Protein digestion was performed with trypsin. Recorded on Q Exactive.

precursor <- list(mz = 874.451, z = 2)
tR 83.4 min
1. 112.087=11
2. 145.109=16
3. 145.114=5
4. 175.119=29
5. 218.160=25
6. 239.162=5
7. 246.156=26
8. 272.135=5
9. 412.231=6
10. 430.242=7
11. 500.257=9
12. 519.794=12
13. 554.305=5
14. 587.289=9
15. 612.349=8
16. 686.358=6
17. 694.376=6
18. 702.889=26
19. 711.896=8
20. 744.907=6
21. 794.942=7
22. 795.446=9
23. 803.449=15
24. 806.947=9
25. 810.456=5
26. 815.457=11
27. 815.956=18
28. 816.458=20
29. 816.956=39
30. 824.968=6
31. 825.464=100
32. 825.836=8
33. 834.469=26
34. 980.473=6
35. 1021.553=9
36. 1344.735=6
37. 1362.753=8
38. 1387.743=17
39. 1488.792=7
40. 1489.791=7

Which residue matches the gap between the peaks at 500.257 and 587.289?
gap=87.032; residue=serine (S); residue mass=87.032

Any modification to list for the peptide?
Yes. Modification list: an iTRAQ 4-plex tag on the N-terminus and phosphorylation on S5.

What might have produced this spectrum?
(+144.10)-TPSIS(+79.97)PVRVSPNNR
Certainty: very high, 99%
Other possibilities: nothing close

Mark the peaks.
precursor-98^2 at 825.464, y1 at 175.119, b1 at 246.156, y13-98^2 at 702.889, a1 at 218.160, tag ion at 145.109, y9^2 at 519.794, imm. R-17 at 112.087, y4 at 500.257, y9-17 at 1021.553, y5 at 587.289, b5-98 at 612.349, b3 at 430.242, y6 at 686.358, b3-18 at 412.231, y10-98^2 at 554.305, y2-17 at 272.135

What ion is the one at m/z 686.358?
m/z: 686.358 | Ion: y6 | Description: the last 6 residues (VSPNNR), charge 1+

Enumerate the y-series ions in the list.
y1, y4, y5, y6 and y9.

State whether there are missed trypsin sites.
The number of missed sites is 1: after R8.

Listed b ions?
b1 and b3.